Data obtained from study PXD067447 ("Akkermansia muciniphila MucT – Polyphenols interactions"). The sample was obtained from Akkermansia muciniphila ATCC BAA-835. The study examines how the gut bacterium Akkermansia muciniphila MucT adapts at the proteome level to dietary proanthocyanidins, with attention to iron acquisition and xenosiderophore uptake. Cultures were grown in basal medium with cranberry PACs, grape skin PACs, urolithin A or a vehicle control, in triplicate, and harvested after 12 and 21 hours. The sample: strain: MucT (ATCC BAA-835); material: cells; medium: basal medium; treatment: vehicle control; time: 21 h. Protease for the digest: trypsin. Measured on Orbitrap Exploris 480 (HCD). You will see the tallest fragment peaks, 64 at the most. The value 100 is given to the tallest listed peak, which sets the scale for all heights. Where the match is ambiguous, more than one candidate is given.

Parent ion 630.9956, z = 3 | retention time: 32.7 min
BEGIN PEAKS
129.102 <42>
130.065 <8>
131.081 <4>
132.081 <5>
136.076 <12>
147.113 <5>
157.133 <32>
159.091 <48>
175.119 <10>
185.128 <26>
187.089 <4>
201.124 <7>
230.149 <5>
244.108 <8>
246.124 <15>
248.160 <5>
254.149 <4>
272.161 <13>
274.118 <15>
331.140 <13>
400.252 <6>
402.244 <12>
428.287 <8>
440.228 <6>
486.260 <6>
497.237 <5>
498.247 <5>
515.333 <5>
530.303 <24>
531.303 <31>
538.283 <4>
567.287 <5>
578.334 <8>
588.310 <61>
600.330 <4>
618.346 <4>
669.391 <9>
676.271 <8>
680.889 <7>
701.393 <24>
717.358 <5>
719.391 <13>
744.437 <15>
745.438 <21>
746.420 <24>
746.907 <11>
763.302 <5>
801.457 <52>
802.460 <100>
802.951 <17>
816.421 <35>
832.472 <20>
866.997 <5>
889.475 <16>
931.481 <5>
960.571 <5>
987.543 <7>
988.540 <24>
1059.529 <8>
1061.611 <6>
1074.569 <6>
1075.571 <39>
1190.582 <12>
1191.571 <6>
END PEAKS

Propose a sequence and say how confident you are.
KSIVSPGYGWDLGELNR, very strong

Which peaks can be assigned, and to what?
588.310 [y5] | 159.091 [imm W] | 816.421 [y7] | 701.393 [y6] | 889.475 [b9] | 136.076 [imm Y] | 402.244 [y3] | 1190.582 [b11] | 175.119 [y1] | 669.391 [b7] | 676.271 [internal PGYGWD] | 1059.529 [y9] | 428.287 [b4] | 538.283 [b10^2+]
Probable second peptide in the scan: ALSWGITGANLR/2 at m/z 629.85, with 185.128 [b2] | 272.161 [b3] | 530.303 [y5] | 744.437 [y7] | 801.457 [y8] | 987.543 [y9] | 1074.569 [y10]